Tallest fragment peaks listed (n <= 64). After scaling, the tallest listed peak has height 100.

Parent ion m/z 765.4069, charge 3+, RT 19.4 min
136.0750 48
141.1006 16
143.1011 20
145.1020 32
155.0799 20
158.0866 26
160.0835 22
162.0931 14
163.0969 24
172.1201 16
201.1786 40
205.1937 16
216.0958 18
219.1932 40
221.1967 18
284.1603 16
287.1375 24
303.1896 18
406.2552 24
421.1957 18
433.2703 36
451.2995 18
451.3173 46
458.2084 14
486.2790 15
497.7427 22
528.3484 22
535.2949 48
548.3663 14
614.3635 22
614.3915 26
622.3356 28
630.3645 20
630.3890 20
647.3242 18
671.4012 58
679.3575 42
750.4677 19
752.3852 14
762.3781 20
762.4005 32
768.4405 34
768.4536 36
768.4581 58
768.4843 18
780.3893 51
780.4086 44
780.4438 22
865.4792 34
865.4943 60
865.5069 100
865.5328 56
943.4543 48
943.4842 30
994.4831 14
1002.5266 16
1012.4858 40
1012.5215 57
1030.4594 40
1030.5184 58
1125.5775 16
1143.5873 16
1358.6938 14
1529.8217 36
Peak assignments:
m/z 451.3173: y(1) +K[+304.2054]
m/z 614.3915: y(2) +Y
m/z 671.4012: y(3) +G
m/z 768.4536: y(4) +P
m/z 865.5069: y(5) +P
m/z 406.2552: b(1) +[+304.2054]-T
m/z 535.2949: b(2) +E
m/z 622.3356: b(3) +S
m/z 679.3575: b(4) +G
m/z 780.4086: b(5) +T
m/z 943.4543: b(6) +Y
m/z 1030.5184: b(7) +S
m/z 1143.5873: b(8) +I
m/z 1358.6938: b(10) +TN
m/z 762.4005: b(5)-18
m/z 1012.4858: b(7)-18
m/z 1125.5775: b(8)-18
m/z 287.1375: int. TNA
m/z 136.0750: imm(Y)
Putative peptide: [+304.2054]-TESGTYSITNAPPGYK[+304.2054] (99%)
Modified residues: an iTRAQ 8-plex tag on the N-terminus and an iTRAQ 8-plex tag on K16; Formula: C88[13C]14H160N24[15N]2O33; Theoretical neutral mass: 2293.2052 Da; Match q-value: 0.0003; From protein: Uncharacterized protein (TEU_07465, A0A097QUM5); Residues: 148-163; Precursor neutral mass: 2293.199 Da; Order not shown by the fragments: T9-N10

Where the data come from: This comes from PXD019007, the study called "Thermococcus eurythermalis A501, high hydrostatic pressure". Sample origin: Thermococcus eurythermalis. Conditions of this sample: strain: A501; material: cells; medium: Thermococcales rich medium; genome: CP008887-CP008888. Proteolysis: trypsin. Analysis was carried out on TripleTOF 5600.